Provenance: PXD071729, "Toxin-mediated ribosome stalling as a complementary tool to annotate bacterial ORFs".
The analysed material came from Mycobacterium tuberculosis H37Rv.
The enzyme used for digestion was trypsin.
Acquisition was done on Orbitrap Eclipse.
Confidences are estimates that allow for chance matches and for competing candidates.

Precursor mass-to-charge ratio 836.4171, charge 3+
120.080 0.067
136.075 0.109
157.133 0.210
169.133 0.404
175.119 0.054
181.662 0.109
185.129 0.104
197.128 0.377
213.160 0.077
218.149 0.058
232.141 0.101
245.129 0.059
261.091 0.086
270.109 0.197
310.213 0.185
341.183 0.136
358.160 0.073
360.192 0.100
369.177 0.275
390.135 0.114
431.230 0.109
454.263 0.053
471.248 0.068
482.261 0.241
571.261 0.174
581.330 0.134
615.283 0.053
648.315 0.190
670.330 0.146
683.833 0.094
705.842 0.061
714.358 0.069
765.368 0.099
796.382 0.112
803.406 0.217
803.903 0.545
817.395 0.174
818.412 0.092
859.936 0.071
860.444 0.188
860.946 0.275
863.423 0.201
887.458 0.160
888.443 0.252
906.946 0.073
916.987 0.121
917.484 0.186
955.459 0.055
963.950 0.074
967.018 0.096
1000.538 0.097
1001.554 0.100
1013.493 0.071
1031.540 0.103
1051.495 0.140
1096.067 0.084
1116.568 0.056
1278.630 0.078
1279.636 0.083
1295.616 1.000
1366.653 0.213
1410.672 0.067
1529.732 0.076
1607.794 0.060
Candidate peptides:
1. GDPVIVNSPVYAPFYAFVSHDGR | confident
Matched intensity: 56% | Bond coverage: 15 of 22 | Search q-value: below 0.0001 | Protein match: Putative cystathionine beta-lyase (Rv2294, P9WQ83) | Location: 110-132 | Species: Mycobacterium tuberculosis | Measured neutral mass: 2506.229 Da | Residues the ladder does not order: G1-P3, P9-V10, P13-F14, Y15-A16, S19-D21
Ions assigned:
120.080  imm F
136.075  imm Y
169.133  int(PV-CO)
175.119  y1
197.128  int(PV)
213.160  int(VI)
232.141  y2
245.129  int(PF)
270.109  b3
310.213  int(PVI)
341.183  a4
360.192  int(PVY)
369.177  b4
431.230  int(PVYA)
454.263  a5
482.261  b5
571.261  y5
581.330  b6
648.315  y11++
670.330  y6
683.833  y12++
765.368  y13++
817.395  y7
863.423  y15++
906.946  y16++
1013.493  y18++
1051.495  y9
1295.616  y11
1366.653  y12
1529.732  y13